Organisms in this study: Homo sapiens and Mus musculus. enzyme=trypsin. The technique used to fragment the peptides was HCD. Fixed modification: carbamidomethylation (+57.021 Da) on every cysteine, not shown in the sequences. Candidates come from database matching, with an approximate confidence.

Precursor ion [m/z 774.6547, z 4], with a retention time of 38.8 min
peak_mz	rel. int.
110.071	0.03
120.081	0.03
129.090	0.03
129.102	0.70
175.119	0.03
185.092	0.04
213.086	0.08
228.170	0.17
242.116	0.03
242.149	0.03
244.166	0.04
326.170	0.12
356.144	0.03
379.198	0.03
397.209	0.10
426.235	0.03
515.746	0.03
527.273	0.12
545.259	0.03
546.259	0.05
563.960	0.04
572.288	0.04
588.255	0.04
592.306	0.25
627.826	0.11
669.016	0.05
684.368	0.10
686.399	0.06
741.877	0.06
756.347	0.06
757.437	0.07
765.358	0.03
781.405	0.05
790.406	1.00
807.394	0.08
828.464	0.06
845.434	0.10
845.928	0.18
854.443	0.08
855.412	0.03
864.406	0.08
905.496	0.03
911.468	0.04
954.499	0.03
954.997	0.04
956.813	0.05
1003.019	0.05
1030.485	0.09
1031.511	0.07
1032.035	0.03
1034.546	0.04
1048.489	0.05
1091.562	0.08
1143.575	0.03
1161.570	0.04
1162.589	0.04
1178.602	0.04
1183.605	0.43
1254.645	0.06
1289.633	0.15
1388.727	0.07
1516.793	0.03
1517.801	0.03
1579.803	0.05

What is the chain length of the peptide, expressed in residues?
It contains 30 residues.

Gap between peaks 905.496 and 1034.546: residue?
Difference 129.050, in line with glutamate (E) (residue mass 129.043).

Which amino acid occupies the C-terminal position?
Lysine (K).

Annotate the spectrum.
244.17 [y2], 686.40 [y6], 757.44 [y7], 828.46 [y8], 1183.61 [y11], 592.31 [y11^2], 1254.65 [y12], 627.83 [y12^2], 684.37 [y13^2], 741.88 [y14^2], 1579.80 [y15], 790.41 [y15^2], 527.27 [y15^3], 854.44 [y16^2], 954.50 [y18^2], 1003.02 [y19^2], 669.02 [y19^3], 1031.51 [y20^2], 956.81 [y28^3], 228.17 [b2], 905.50 [b9], 1034.55 [b10], 1091.56 [b11], 1388.73 [b14], 1516.79 [b15], 129.10 [y1-H2O], 781.41 [y15-H2O^2], 845.43 [y16-H2O^2], 845.93 [y16-NH3^2], 1161.57 [b23-NH3^2], 185.09 [internal-PS], 213.09 [internal-PD], 242.12 [internal-GPS], 242.15 [internal-LQ], 326.17 [internal-PDL], 356.14 [internal-PEE], 379.20 [internal-PPPS], 397.21 [internal-PDLA], 426.24 [internal-PSLQ], 955.00 [y18^2 M+1], 1517.80 [b15 M+1]

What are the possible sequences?
VKPPPSPTTEGPSLQPDLAPEEAAGTQRPK (prob. 0.99)